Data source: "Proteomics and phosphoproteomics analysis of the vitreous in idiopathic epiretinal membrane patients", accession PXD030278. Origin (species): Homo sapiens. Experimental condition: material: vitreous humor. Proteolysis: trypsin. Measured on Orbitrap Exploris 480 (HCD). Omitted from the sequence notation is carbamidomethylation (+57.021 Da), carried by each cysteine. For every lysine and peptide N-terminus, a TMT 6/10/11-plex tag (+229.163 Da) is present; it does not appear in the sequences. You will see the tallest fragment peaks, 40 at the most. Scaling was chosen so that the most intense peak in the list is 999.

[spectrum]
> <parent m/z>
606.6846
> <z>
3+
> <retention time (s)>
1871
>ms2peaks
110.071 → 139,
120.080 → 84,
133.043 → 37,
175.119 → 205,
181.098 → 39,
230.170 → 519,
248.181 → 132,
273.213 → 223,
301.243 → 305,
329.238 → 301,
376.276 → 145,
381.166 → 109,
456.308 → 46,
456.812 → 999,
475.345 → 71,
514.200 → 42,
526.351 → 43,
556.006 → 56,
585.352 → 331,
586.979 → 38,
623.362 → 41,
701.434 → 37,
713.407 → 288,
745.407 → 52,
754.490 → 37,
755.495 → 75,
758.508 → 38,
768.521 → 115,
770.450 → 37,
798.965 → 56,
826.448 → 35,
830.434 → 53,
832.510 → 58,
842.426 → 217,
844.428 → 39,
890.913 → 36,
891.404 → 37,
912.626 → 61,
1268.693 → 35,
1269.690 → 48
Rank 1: VPM(ox)MSDPKAVLR
Estimated probability: 80%
Other candidates: VPMM(ox)SDPKAVLR (confidence 10%)
The fragments leave the site open.
From protein: Pigment epithelium-derived factor (SERPINF1, P36955) | Protein positions: 241-252 | Neutral mass: 1817.032 Da
Peak identities, taking the likeliest candidate:
y_6++: 456.812
intact tag: 230.170
precursor-CH4SO+++: 585.352
a_1: 301.243
b_1: 329.238
y_11-CH4SO++: 713.407
b_6-CH4SO: 842.426
y_1: 175.119
y_6: 912.626
y_11++: 745.407
internal PKA: 526.351
y_9++: 623.362